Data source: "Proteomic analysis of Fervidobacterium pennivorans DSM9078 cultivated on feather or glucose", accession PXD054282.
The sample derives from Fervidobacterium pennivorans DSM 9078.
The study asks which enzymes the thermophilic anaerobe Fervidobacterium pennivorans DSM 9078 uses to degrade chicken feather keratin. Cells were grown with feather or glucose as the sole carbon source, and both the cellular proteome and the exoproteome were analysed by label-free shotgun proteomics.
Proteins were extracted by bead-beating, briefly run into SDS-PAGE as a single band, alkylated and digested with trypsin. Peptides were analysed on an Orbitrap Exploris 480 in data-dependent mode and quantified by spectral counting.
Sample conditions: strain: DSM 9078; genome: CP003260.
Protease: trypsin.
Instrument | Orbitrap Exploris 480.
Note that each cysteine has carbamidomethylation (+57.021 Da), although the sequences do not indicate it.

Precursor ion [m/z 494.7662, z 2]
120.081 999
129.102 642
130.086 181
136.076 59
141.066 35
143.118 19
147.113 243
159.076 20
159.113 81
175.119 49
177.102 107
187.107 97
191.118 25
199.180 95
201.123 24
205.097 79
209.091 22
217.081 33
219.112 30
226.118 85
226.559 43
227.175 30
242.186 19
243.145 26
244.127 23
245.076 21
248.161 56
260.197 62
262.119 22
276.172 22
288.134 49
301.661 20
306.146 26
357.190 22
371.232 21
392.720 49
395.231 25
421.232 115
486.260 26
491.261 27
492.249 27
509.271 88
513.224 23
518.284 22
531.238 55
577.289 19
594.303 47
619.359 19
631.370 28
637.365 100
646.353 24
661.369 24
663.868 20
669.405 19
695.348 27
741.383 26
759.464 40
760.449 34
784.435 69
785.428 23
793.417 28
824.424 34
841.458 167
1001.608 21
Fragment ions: 120.081 imm. F, 129.102 y(1)-H2O, 147.113 y(1), 130.086 y(1)-NH3, 841.458 y(7), 421.232 y(7)(2+), 177.102 a(2), 637.365 y(5), 509.271 y(4), 205.097 b(2), 784.435 y(6), 248.161 y(2), 392.720 y(6)(2+), 594.303 b(5), 492.249 y(4)-NH3, 491.261 y(4)-H2O, 243.145 int. KN, 395.231 y(3), 276.172 int. FK, 262.119 int. NF, 619.359 y(5)-H2O
Ranked matches: {"FGFKNFTK": "near certain"}
Formula: C49H69N11O11 | Calculated monoisotopic mass: 987.5178 Da | Error: +0.0 ppm | Bonds covered: 7 of 7 | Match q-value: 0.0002 | Observed mass: 987.518 Da | Order taken from the database: none